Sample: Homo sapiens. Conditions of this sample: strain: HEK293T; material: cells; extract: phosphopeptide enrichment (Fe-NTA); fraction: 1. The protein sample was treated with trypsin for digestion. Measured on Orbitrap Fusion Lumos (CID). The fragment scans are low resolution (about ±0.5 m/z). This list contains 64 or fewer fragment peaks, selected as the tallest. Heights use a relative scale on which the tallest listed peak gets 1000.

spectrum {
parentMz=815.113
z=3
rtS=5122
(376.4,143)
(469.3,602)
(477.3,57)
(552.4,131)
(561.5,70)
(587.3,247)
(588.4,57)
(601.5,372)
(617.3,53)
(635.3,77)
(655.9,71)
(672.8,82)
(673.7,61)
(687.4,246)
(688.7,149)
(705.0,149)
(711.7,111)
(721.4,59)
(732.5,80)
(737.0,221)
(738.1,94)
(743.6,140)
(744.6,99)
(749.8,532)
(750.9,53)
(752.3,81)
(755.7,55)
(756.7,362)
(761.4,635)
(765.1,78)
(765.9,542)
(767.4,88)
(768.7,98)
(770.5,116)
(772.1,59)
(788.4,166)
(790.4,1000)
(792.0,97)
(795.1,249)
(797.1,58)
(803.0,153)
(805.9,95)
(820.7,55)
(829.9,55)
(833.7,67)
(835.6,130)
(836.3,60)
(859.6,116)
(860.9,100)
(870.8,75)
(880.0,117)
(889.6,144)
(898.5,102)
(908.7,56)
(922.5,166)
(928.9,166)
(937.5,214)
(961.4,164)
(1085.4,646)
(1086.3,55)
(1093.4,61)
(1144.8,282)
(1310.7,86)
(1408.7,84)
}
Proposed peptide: (tmt)-K(tmt)PGLT(ph)PS(ph)PSATTPLTK(tmt)
How sure: 80%
Lower-ranked matches: (tmt)-K(tmt)PGLT(ph)PSPSATT(ph)PLTK(tmt), 10%; (tmt)-K(tmt)PGLT(ph)PSPS(ph)ATTPLTK(tmt), 5%
These differ only in where the modification sits.
Source protein: CTTNBP2 N-terminal-like protein (CTTNBP2NL, Q9P2B4); Position in protein: 586-601; Neutral mass: 2442.317 Da
Assigned peaks (top candidate):
376.4,y1
469.3,b5-H3PO4++
477.3,y2
587.3,b1
588.4,b1 isotope
601.5,b7-H3PO4++
655.9,y11-H3PO4++
687.4,y4
705.0,y11++
770.5,y5-H2O
788.4,y5
803.0,y13-H3PO4++
829.9,b12-H3PO4++
880.0,y15-H3PO4++
889.6,y6
928.9,y15++
937.5,b5-H3PO4
1144.8,y9
1310.7,y11-H3PO4
1408.7,y11